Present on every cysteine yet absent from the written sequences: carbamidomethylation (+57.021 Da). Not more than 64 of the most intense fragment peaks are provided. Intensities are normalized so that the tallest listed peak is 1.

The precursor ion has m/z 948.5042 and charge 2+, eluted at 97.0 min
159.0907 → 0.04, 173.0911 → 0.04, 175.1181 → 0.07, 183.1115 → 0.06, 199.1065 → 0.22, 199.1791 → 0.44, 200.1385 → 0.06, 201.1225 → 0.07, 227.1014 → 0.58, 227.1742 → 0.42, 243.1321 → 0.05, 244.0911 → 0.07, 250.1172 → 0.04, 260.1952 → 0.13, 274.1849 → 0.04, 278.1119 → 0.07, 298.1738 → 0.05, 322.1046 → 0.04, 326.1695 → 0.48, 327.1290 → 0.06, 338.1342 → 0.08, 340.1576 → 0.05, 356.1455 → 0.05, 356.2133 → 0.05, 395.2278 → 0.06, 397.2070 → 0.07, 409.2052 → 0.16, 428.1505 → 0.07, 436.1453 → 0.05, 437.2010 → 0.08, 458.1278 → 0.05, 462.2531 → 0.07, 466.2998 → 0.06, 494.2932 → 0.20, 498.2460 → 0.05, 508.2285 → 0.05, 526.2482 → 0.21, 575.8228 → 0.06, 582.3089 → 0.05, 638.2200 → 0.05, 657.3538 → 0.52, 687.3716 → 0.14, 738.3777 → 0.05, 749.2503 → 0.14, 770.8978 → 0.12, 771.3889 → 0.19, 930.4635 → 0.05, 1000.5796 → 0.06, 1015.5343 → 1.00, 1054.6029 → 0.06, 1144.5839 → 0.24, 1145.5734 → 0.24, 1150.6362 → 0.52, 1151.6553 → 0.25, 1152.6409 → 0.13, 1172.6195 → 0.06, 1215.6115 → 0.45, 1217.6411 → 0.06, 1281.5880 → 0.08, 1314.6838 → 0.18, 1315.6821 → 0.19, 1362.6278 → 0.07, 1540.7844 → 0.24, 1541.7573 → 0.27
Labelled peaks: 260.1952 (y2), 462.2531 (y4), 1015.5343 (y9), 1144.5839 (y10), 1215.6115 (y11), 1314.6838 (y12), 1540.7844 (y14), 770.8978 (y14++), 227.1742 (b2), 356.2133 (b3), 582.3089 (b5), 199.1791 (a2), 326.1695 (internal-PEV), 338.1342 (internal-EPE-H2O), 340.1576 (internal-PNQ), 356.1455 (internal-EPE), 397.2070 (internal-PEVA), 526.2482 (internal-PEVAE), 1315.6821 (y12 isotope)
First choice: ILEPEVAEPNQTLSDLK (firm)
Mods: none; Elemental formula: C83H138N20O30; Theoretical neutral mass: 1894.9888 Da; Explained intensity: 46%; Backbone bonds with an ion: 8 of 16; Measured neutral mass: 1894.994 Da

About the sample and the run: The peptides result from digestion with trypsin. Tandem mass spectra were obtained on Q Exactive.